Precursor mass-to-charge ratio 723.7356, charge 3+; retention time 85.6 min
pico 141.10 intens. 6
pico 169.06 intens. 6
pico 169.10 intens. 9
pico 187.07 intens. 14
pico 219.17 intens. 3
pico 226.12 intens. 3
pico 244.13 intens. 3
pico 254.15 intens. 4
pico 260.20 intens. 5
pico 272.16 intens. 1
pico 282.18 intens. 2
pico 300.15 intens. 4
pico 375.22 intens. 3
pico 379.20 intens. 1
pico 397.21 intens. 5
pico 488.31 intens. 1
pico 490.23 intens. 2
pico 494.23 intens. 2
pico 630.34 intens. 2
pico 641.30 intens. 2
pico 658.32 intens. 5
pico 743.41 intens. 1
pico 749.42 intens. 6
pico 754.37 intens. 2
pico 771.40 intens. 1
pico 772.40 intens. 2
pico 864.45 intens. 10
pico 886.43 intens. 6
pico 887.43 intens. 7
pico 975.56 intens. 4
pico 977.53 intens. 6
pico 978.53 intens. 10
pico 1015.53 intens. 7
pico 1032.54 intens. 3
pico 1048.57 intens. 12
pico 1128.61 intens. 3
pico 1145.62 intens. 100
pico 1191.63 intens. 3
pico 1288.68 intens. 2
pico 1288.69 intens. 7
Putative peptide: QLTLLGGPTPN[Deamidated]TGAALEFVLR
Probability: 0.45
Not ruled out: none close
Labelled peaks:
772.40 → y15++
975.56 → y9
1191.63 → y11
1288.69 → y12

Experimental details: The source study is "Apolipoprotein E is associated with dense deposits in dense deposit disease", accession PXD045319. The origin of the sample is Homo sapiens. Sample details: material: laser-microdissected glomeruli (FFPE kidney biopsy); clinical group: C3 glomerulonephritis. enzyme=trypsin.